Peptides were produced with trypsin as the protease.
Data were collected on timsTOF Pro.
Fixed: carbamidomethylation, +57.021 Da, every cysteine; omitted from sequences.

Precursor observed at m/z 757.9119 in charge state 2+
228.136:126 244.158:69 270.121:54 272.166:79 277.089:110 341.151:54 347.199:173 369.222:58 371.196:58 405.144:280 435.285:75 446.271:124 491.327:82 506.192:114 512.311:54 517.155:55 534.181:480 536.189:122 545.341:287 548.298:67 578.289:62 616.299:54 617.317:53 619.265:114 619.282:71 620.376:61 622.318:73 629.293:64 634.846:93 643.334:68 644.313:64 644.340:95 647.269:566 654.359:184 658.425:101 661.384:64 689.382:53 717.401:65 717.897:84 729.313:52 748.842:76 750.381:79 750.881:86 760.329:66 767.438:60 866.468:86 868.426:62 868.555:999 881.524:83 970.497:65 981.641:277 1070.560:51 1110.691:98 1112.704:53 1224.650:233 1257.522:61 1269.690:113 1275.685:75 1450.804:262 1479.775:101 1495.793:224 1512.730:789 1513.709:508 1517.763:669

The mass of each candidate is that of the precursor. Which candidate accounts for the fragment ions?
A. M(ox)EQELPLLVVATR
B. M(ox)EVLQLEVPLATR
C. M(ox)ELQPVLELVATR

M(ox)EQELPLLVVATR, candidate A. In terms of matched b and y ions, the counts are 13 for A, 2 for B and 3 for C.

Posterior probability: 0.99
Peak assignments:
m/z 868.555: y8
m/z 647.269: b5
m/z 534.181: b4
m/z 545.341: y5
m/z 405.144: b3
m/z 981.641: y9
m/z 347.199: y3
m/z 446.271: y4
m/z 506.192: a4
m/z 277.089: b2
m/z 658.425: y6
m/z 1110.691: y10
m/z 491.327: y9(2+)
m/z 970.497: b8
m/z 517.155: b4-NH3